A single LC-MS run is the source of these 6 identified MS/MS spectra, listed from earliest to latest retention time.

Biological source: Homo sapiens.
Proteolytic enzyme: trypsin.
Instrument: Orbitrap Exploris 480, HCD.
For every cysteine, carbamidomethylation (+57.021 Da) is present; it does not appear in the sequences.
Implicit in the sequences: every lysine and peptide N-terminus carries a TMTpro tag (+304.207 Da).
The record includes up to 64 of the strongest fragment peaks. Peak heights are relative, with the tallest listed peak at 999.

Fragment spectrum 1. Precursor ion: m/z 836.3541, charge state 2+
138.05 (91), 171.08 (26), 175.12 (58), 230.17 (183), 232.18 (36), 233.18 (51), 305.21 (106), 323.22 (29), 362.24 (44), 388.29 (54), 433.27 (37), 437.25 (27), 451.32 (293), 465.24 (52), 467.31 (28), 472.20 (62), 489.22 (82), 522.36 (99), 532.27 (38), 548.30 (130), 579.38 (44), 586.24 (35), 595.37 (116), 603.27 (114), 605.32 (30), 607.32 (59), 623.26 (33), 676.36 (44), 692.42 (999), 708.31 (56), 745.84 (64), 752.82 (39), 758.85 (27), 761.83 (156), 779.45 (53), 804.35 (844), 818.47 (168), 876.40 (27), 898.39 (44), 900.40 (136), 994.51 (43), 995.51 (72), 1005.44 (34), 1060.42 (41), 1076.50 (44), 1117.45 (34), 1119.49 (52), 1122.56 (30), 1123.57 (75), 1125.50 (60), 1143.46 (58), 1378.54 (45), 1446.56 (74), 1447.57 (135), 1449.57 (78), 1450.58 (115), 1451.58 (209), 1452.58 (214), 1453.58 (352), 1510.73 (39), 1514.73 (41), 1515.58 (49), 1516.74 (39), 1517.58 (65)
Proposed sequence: CM[Oxidation]CPAENPGCR (fairly confident)
Precursor error: -1.3 ppm; Precursor neutral mass: 1670.694 Da
Ion assignments:
138.05 91 none
171.08 26 none
175.12 58 y1
230.17 183 none
232.18 36 none
233.18 51 none
305.21 106 whole tag
323.22 29 none
362.24 44 none
388.29 54 none
433.27 37 none
437.25 27 a1
451.32 293 none
465.24 52 b1
467.31 28 none
472.20 62 y4-NH3
489.22 82 y4
522.36 99 none
532.27 38 none
548.30 130 none
579.38 44 none
586.24 35 y5-NH3
595.37 116 none
603.27 114 y5
605.32 30 none
607.32 59 none
623.26 33 none
676.36 44 none
692.42 999 none
708.31 56 b3-CH4SO
745.84 64 none
752.82 39 none
758.85 27 none
761.83 156 none
779.45 53 none
804.35 844 prec-CH4SO++
818.47 168 none
876.40 27 b5-CH4SO
898.39 44 none
900.40 136 y8
994.51 43 none
995.51 72 none
1005.44 34 b6-CH4SO
1060.42 41 y9
1076.50 44 none
1117.45 34 none
1119.49 52 b7-CH4SO
1122.56 30 none
1123.57 75 none
1125.50 60 none
1143.46 58 y10-CH4SO
1378.54 45 none
1446.56 74 none
1447.57 135 none
1449.57 78 none
1450.58 115 none
1451.58 209 none
1452.58 214 none
1453.58 352 none
1510.73 39 none
1514.73 41 none
1515.58 49 none
1516.74 39 none
1517.58 65 none

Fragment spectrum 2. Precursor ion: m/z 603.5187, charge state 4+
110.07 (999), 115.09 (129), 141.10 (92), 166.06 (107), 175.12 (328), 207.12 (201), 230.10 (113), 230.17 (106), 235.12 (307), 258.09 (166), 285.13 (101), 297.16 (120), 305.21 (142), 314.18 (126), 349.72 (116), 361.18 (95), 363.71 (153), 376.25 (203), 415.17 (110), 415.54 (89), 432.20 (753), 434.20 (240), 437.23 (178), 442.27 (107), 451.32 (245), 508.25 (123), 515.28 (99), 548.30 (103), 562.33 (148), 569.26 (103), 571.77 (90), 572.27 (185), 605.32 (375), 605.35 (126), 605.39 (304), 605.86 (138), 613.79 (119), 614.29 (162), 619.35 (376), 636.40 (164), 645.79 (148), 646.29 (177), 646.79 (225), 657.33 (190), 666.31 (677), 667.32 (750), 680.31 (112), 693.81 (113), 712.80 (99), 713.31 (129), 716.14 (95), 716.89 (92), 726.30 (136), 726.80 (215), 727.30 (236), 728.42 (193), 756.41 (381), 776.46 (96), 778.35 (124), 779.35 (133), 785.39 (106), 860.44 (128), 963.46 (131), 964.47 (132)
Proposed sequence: AWGHPCEM[Oxidation]CPAQPHPCR (confident)
Precursor error: -2.3 ppm; Precursor neutral mass: 2410.046 Da
Ion assignments:
110.07 999 Imm-H
115.09 129 none
141.10 92 none
166.06 107 none
175.12 328 y1
207.12 201 none
230.10 113 none
230.17 106 none
235.12 307 none
258.09 166 none
285.13 101 y4++
297.16 120 int PAQ
305.21 142 whole tag
314.18 126 none
349.72 116 none
361.18 95 none
363.71 153 none
376.25 203 b1
415.17 110 y3-NH3
415.54 89 none
432.20 753 y3
434.20 240 none
437.23 178 none
442.27 107 none
451.32 245 none
508.25 123 none
515.28 99 none
548.30 103 none
562.33 148 b2
569.26 103 y4
571.77 90 b7++
572.27 185 none
605.32 375 none
605.35 126 none
605.39 304 none
605.86 138 none
613.79 119 none
614.29 162 none
619.35 376 b3
636.40 164 none
645.79 148 none
646.29 177 none
646.79 225 none
657.33 190 none
666.31 677 y5
667.32 750 none
680.31 112 none
693.81 113 none
712.80 99 none
713.31 129 none
716.14 95 none
716.89 92 none
726.30 136 none
726.80 215 none
727.30 236 none
728.42 193 a4
756.41 381 b4
776.46 96 none
778.35 124 none
779.35 133 none
785.39 106 none
860.44 128 none
963.46 131 none
964.47 132 none

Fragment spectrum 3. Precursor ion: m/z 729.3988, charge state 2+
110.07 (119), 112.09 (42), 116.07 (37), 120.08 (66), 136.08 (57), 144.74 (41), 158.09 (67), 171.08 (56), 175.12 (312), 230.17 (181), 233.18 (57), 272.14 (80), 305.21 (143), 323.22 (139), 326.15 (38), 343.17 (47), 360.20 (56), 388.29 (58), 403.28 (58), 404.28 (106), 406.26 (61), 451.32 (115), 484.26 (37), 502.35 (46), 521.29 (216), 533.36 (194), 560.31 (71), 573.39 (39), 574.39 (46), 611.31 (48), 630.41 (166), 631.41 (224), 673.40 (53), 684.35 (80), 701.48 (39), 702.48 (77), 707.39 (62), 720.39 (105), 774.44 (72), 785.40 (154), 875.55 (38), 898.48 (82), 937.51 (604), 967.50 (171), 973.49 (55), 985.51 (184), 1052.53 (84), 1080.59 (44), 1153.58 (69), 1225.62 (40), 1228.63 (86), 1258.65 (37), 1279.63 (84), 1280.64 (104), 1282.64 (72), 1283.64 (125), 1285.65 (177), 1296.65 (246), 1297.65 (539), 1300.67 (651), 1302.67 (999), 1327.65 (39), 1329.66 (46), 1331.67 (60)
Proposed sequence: TDYTLSIANR (confident)
Precursor error: -1.1 ppm; Precursor neutral mass: 1456.783 Da
Ion assignments:
110.07 119 none
112.09 42 Imm-R-NH3
116.07 37 none
120.08 66 none
136.08 57 Imm-Y
144.74 41 none
158.09 67 y1-NH3
171.08 56 none
175.12 312 y1
230.17 181 none
233.18 57 none
272.14 80 y2-NH3
305.21 143 whole tag
323.22 139 none
326.15 38 none
343.17 47 y3-NH3
360.20 56 y3
388.29 58 none
403.28 58 none
404.28 106 none
406.26 61 b1
451.32 115 none
484.26 37 none
502.35 46 none
521.29 216 b2
533.36 194 none
560.31 71 y5
573.39 39 none
574.39 46 none
611.31 48 none
630.41 166 none
631.41 224 none
673.40 53 y6
684.35 80 b3
701.48 39 none
702.48 77 none
707.39 62 none
720.39 105 prec-H2O++
774.44 72 y7
785.40 154 b4
875.55 38 none
898.48 82 b5
937.51 604 y8
967.50 171 b6-H2O
973.49 55 none
985.51 184 b6
1052.53 84 y9
1080.59 44 b7-H2O
1153.58 69 none
1225.62 40 none
1228.63 86 none
1258.65 37 none
1279.63 84 none
1280.64 104 none
1282.64 72 none
1283.64 125 none
1285.65 177 none
1296.65 246 none
1297.65 539 none
1300.67 651 none
1302.67 999 none
1327.65 39 none
1329.66 46 none
1331.67 60 none

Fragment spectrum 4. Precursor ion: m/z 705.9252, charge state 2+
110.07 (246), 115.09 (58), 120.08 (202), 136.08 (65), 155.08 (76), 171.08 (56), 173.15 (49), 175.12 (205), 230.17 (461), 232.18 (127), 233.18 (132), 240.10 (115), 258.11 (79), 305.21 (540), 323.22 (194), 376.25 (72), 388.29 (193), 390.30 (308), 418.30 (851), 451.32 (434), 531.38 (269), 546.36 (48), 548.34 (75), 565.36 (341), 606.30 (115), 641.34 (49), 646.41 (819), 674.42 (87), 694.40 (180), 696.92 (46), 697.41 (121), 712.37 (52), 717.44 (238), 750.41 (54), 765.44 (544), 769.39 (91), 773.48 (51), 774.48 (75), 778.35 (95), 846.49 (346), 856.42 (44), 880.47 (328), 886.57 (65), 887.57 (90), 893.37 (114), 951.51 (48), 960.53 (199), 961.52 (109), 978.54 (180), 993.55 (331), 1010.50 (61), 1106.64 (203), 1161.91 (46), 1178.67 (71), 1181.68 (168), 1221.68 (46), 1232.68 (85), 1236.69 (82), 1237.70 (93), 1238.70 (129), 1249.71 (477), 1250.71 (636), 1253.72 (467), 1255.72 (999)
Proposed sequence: LLDAENK (confident)
Precursor error: -1.2 ppm; Precursor neutral mass: 1409.836 Da
Ion assignments:
110.07 246 none
115.09 58 none
120.08 202 none
136.08 65 none
155.08 76 none
171.08 56 none
173.15 49 none
175.12 205 none
230.17 461 none
232.18 127 none
233.18 132 none
240.10 115 none
258.11 79 none
305.21 540 whole tag
323.22 194 none
376.25 72 none
388.29 193 none
390.30 308 a1
418.30 851 b1
451.32 434 y1
531.38 269 b2
546.36 48 none
548.34 75 y2-NH3
565.36 341 y2
606.30 115 none
641.34 49 none
646.41 819 b3
674.42 87 none
694.40 180 y3
696.92 46 prec-H2O++
697.41 121 prec-NH3++
712.37 52 none
717.44 238 b4
750.41 54 none
765.44 544 y4
769.39 91 none
773.48 51 none
774.48 75 none
778.35 95 none
846.49 346 b5
856.42 44 none
880.47 328 y5
886.57 65 none
887.57 90 none
893.37 114 none
951.51 48 none
960.53 199 b6
961.52 109 none
978.54 180 none
993.55 331 y6
1010.50 61 none
1106.64 203 none
1161.91 46 none
1178.67 71 none
1181.68 168 none
1221.68 46 none
1232.68 85 none
1236.69 82 none
1237.70 93 none
1238.70 129 none
1249.71 477 none
1250.71 636 none
1253.72 467 none
1255.72 999 none

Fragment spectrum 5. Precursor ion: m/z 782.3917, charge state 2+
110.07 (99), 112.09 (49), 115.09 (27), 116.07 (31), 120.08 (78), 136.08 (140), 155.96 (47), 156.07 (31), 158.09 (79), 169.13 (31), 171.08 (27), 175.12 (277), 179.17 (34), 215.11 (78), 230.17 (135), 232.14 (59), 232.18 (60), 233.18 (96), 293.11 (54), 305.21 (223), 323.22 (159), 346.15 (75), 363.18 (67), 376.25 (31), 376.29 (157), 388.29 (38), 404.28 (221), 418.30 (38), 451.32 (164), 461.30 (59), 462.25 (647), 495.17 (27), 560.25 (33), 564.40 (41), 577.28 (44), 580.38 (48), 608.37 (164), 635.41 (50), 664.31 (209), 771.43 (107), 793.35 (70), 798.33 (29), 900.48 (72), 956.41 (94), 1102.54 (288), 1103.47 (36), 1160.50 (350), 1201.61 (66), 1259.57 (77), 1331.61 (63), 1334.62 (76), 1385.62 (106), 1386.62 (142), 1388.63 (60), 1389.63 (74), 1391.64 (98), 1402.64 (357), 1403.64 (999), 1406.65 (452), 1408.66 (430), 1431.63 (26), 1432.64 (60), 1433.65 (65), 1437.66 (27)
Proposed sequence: VGFYESDVMGR (confident)
Precursor error: -2.3 ppm; Precursor neutral mass: 1562.769 Da
Ion assignments:
110.07 99 none
112.09 49 Imm-R-NH3
115.09 27 none
116.07 31 none
120.08 78 Imm-F
136.08 140 Imm-Y
155.96 47 none
156.07 31 none
158.09 79 y1-NH3
169.13 31 none
171.08 27 none
175.12 277 y1
179.17 34 none
215.11 78 y2-NH3
230.17 135 none
232.14 59 y2
232.18 60 none
233.18 96 none
293.11 54 int YE
305.21 223 whole tag
323.22 159 none
346.15 75 y3-NH3
363.18 67 y3
376.25 31 none
376.29 157 a1
388.29 38 none
404.28 221 b1
418.30 38 none
451.32 164 none
461.30 59 b2
462.25 647 y4
495.17 27 int YESD
560.25 33 y5-NH3
564.40 41 none
577.28 44 y5
580.38 48 a3
608.37 164 b3
635.41 50 none
664.31 209 y6
771.43 107 b4
793.35 70 y7
798.33 29 none
900.48 72 b5
956.41 94 y8
1102.54 288 b7
1103.47 36 y9
1160.50 350 y10
1201.61 66 b8
1259.57 77 none
1331.61 63 none
1334.62 76 none
1385.62 106 none
1386.62 142 none
1388.63 60 none
1389.63 74 none
1391.64 98 none
1402.64 357 none
1403.64 999 none
1406.65 452 none
1408.66 430 none
1431.63 26 none
1432.64 60 none
1433.65 65 none
1437.66 27 none

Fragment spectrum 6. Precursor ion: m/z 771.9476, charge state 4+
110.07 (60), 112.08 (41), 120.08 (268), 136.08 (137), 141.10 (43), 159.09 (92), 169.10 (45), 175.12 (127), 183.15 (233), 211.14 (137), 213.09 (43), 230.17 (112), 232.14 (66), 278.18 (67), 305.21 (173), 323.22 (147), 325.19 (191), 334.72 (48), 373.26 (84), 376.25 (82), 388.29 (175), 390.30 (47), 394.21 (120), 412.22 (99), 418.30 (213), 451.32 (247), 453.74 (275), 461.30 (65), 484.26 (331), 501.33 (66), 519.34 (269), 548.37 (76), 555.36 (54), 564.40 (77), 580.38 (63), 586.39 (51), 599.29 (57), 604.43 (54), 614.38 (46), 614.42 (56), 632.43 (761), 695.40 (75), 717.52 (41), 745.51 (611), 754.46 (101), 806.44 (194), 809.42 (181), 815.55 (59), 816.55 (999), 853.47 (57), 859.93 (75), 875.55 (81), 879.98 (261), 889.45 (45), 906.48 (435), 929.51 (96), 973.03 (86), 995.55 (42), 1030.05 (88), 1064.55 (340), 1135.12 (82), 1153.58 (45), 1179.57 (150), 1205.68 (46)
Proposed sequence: LTLLAPLNSVFKDGTPPIDAHTR (confident)
Precursor error: -0.5 ppm; Precursor neutral mass: 3083.761 Da
Ion assignments:
110.07 60 Imm-H
112.08 41 none
120.08 268 Imm-F
136.08 137 none
141.10 43 int AP-CO
159.09 92 none
169.10 45 int AP
175.12 127 y1
183.15 233 int PL-CO
211.14 137 int PL
213.09 43 none
230.17 112 none
232.14 66 none
278.18 67 none
305.21 173 whole tag
323.22 147 none
325.19 191 int PLN
334.72 48 none
373.26 84 none
376.25 82 none
388.29 175 none
390.30 47 a1
394.21 120 none
412.22 99 int PLNS
418.30 213 b1
451.32 247 none
453.74 275 y8++
461.30 65 none
484.26 331 y4
501.33 66 b2-H2O
519.34 269 b2
548.37 76 none
555.36 54 none
564.40 77 none
580.38 63 int FK
586.39 51 none
599.29 57 y5
604.43 54 a3
614.38 46 none
614.42 56 b3-H2O
632.43 761 b3
695.40 75 int FKD
717.52 41 a4
745.51 611 b4
754.46 101 none
806.44 194 y12++
809.42 181 y7
815.55 59 none
816.55 999 b5
853.47 57 none
859.93 75 none
875.55 81 none
879.98 261 y13++
889.45 45 y8-NH3
906.48 435 y8
929.51 96 y14++
973.03 86 y15++
995.55 42 none
1030.05 88 y16++
1064.55 340 y10
1135.12 82 y18++
1153.58 45 none
1179.57 150 y11
1205.68 46 none